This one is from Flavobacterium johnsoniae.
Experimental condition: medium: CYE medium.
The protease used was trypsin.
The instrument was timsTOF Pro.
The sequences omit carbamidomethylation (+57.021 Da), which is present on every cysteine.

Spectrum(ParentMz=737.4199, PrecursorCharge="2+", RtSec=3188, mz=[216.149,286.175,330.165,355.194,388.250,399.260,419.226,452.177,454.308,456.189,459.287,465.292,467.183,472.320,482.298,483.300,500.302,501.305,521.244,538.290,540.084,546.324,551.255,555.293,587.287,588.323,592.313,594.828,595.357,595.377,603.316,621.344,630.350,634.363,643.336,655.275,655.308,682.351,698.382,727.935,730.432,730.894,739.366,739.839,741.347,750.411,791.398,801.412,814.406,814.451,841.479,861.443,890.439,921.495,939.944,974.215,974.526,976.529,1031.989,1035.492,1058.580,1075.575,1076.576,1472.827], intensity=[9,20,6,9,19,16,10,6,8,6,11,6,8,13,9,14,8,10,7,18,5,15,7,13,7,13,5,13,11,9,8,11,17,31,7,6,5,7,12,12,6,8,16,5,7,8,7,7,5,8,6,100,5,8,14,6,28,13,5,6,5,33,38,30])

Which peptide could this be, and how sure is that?
TLALTINNSSAIQK
Match confidence: 99%

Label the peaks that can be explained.
286.175 b3+, 388.250 y3+, 399.260 b4+, 459.287 y4+, 482.298 b5-H2O+, 500.302 b5+, 538.290 y10++, 546.324 y5+, 594.828 y11++, 595.377 b6-H2O+, 621.344 y12-H2O++, 630.350 y12++, 841.479 b8+, 861.443 y8+, 974.526 y9+, 1075.575 y10+, 1076.576 y10+ isotope

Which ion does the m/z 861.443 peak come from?
m/z 861.443 is labelled y8+, which refers to the last 8 residues (NNSSAIQK), charge 1+.

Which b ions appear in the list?
b3, b4, b5 and b8.

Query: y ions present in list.
y3, y4, y5, y8, y9, y10, y11 and y12.

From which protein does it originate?
Conserved repeat domain protein (Fjoh_2687, A5FGF2), residues 1357 to 1370.